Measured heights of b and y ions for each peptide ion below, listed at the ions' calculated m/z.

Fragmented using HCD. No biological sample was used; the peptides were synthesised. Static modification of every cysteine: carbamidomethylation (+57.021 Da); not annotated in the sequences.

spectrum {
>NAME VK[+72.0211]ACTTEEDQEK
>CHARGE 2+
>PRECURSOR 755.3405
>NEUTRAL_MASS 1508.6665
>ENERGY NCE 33
ProductMz | RelativeIntensity | ion
---: | ---: | ---:
147.1128 | 0.05 | y1
276.1554 | 0.04 | y2
300.1918 | 1.00 | b2
371.2289 | 0.38 | b3
404.2140 | 0.16 | y3
519.2409 | 0.26 | y4
648.2835 | 0.21 | y5
777.3261 | 0.18 | y6
878.3738 | 0.31 | y7
979.4214 | 0.43 | y8
}

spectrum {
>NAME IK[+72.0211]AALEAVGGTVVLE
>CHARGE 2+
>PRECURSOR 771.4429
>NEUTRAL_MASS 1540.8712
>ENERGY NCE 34
ProductMz | RelativeIntensity | ion
---: | ---: | ---:
148.0604 | 0.21 | y1
261.1445 | 0.53 | y2
314.2074 | 0.22 | b2
360.2129 | 0.04 | y3
385.2263 | 0.20 | b7++
385.2445 | 0.11 | b3
434.7606 | 0.50 | b8++
456.2816 | 0.23 | b4
463.2713 | 0.30 | b9++
491.7820 | 0.14 | b10++
542.3058 | 0.11 | b11++
569.3657 | 0.04 | b5
698.4083 | 0.26 | b6
769.4454 | 1.00 | b7
868.5139 | 0.46 | b8
925.5353 | 0.08 | b9
973.5201 | 0.08 | y10
982.5568 | 0.09 | b10
1083.6045 | 0.05 | b11
}

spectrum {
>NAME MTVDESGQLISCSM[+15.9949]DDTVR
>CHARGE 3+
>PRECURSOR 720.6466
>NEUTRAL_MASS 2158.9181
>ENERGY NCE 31
ProductMz | RelativeIntensity | ion
---: | ---: | ---:
175.1190 | 0.90 | y1
233.0954 | 0.52 | b2
274.1874 | 0.28 | y2
375.2350 | 0.44 | y3
376.6658 | 0.02 | y6++
420.1818 | 0.08 | y7++
447.1908 | 0.20 | b4
490.2620 | 0.34 | y4
543.7131 | 0.02 | y9++
576.2334 | 0.17 | b5
605.2889 | 0.52 | y5
663.2654 | 0.13 | b6
752.3243 | 0.38 | y6
839.3564 | 1.00 | y7
848.3455 | 0.79 | b8
961.4295 | 0.47 | b9
1074.5135 | 0.01 | b10
1161.5457 | 0.01 | b11
1497.6672 | 0.01 | y13
}

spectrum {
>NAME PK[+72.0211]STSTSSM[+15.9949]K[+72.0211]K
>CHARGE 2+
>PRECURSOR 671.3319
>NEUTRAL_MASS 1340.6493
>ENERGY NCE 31
ProductMz | RelativeIntensity | ion
---: | ---: | ---:
147.1128 | 0.15 | y1
298.1761 | 1.00 | b2
347.2289 | 0.19 | y2
385.2082 | 0.18 | b3
486.2558 | 0.06 | b4
494.2643 | 0.10 | y3
573.2878 | 0.05 | b5
581.2963 | 0.07 | y4
622.8055 | 0.06 | y10++
668.3284 | 0.06 | y5
761.3676 | 0.01 | b7
769.3760 | 0.12 | y6
848.3996 | 0.01 | b8
856.4081 | 0.17 | y7
957.4557 | 0.26 | y8
1044.4878 | 0.72 | y9
1195.5511 | 0.03 | b10
1244.6039 | 0.08 | y10
}

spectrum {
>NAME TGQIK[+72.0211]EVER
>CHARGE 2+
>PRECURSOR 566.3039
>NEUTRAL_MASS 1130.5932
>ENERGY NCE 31
ProductMz | RelativeIntensity | ion
---: | ---: | ---:
159.0764 | 0.14 | b2
175.1190 | 1.00 | y1
287.1350 | 0.14 | b3
304.1616 | 0.12 | y2
365.1925 | 0.02 | b6++
366.6980 | 0.03 | y5++
403.2299 | 0.08 | y3
414.7267 | 0.01 | b7++
423.2400 | 0.10 | y6++
487.2693 | 0.05 | y7++
532.2725 | 0.24 | y4
732.3887 | 0.28 | y5
845.4727 | 0.12 | y6
973.5313 | 0.04 | y7
1030.5527 | 0.04 | y8
}

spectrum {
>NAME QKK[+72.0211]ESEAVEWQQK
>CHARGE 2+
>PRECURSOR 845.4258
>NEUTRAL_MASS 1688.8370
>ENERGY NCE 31
ProductMz | RelativeIntensity | ion
---: | ---: | ---:
147.1128 | 0.81 | y1
257.1608 | 1.00 | b2
275.1714 | 0.70 | y2
403.2299 | 0.48 | y3
437.2193 | 0.02 | b7++
457.2769 | 0.63 | b3
509.2536 | 0.10 | y8++
551.2748 | 0.17 | b9++
586.3195 | 0.31 | b4
589.3093 | 0.79 | y4
617.2910 | 0.18 | y10++
673.3515 | 0.01 | b5
708.3437 | 0.10 | b11++
718.3519 | 0.98 | y5
817.4203 | 0.60 | y6
873.4312 | 0.14 | b7
888.4574 | 0.47 | y7
972.4996 | 0.03 | b8
1017.5000 | 0.25 | y8
1101.5422 | 0.06 | b9
1104.5320 | 0.58 | y9
1233.5746 | 0.15 | y10
1287.6216 | 0.11 | b10
1415.6802 | 0.13 | b11
1433.6907 | 0.33 | y11
}

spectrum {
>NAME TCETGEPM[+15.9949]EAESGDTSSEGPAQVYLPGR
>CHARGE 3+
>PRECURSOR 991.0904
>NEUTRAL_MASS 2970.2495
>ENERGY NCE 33
ProductMz | RelativeIntensity | ion
---: | ---: | ---:
175.1190 | 0.26 | y1
232.1404 | 0.05 | y2
329.1932 | 1.00 | y3
442.2773 | 0.27 | y4
500.7823 | 0.01 | y9++
529.2931 | 0.01 | y10++
549.1973 | 0.05 | b5
605.3406 | 0.39 | y5
704.4090 | 0.26 | y6
775.2927 | 0.01 | b7
832.4676 | 0.13 | y7
903.5047 | 0.06 | y8
1000.5574 | 0.29 | y9
1057.5789 | 0.37 | y10
1186.6215 | 0.11 | y11
1273.6536 | 0.08 | y12
1360.6855 | 0.08 | y13
1395.5039 | 0.01 | b13
1461.7333 | 0.03 | y14
1576.7601 | 0.01 | y15
1633.7816 | 0.02 | y16
1720.8137 | 0.03 | y17
}

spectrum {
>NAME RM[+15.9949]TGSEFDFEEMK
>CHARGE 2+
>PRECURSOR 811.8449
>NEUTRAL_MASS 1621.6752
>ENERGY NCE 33
ProductMz | RelativeIntensity | ion
---: | ---: | ---:
147.1128 | 0.81 | y1
278.1533 | 1.00 | y2
405.1915 | 0.05 | b3
407.1959 | 0.24 | y3
470.6951 | 0.18 | b8++
536.2385 | 0.16 | y4
678.2875 | 0.25 | b6
683.3069 | 0.38 | y5
825.3560 | 0.14 | b7
940.3829 | 0.99 | b8
945.4022 | 0.07 | y7
1087.4513 | 0.27 | b9
1216.4939 | 0.31 | b10
1218.4983 | 0.09 | y10
1345.5365 | 0.47 | b11
1476.5770 | 0.10 | b12
}

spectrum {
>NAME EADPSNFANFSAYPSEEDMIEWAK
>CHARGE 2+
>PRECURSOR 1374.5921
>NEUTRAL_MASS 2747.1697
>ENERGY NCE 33
ProductMz | RelativeIntensity | ion
---: | ---: | ---:
147.1128 | 0.25 | y1
404.2292 | 0.32 | y3
533.2719 | 0.72 | y4
646.3559 | 0.34 | y5
1334.5933 | 1.00 | y11
}

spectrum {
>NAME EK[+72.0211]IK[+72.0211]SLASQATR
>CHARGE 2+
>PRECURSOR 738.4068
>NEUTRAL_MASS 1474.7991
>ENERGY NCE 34
ProductMz | RelativeIntensity | ion
---: | ---: | ---:
175.1190 | 0.16 | y1
276.1666 | 0.04 | y2
330.1660 | 0.44 | b2
347.2037 | 0.08 | y3
443.2500 | 0.10 | b3
475.2623 | 0.05 | y4
517.2855 | 0.02 | y9++
562.2944 | 0.25 | y5
633.3315 | 0.36 | y6
643.3661 | 0.01 | b4
730.3981 | 0.01 | b5
746.4155 | 0.31 | y7
833.4476 | 1.00 | y8
1033.5636 | 0.82 | y9
1146.6477 | 0.53 | y10
}

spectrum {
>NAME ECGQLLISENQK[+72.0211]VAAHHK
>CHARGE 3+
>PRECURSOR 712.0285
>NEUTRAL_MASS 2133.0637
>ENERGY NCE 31
ProductMz | RelativeIntensity | ion
---: | ---: | ---:
147.1128 | 0.39 | y1
284.1717 | 0.87 | y2
347.1020 | 0.30 | b3
421.2306 | 0.30 | y3
492.2677 | 0.48 | y4
552.7991 | 0.02 | y9++
563.3049 | 0.89 | y5
617.3204 | 0.30 | y10++
660.8364 | 1.00 | y11++
662.3733 | 0.54 | y6
717.3784 | 0.53 | y12++
773.9205 | 0.53 | y13++
821.9089 | 0.02 | b14++
862.4894 | 0.29 | y7
901.4448 | 0.05 | b8
923.0025 | 0.18 | y16++
925.9569 | 0.03 | b16++
990.5479 | 0.09 | y8
1003.0178 | 0.05 | y17++
1104.5908 | 0.14 | y9
1144.5303 | 0.01 | b10
1233.6334 | 0.13 | y10
1320.6655 | 0.32 | y11
1433.7495 | 0.05 | y12
}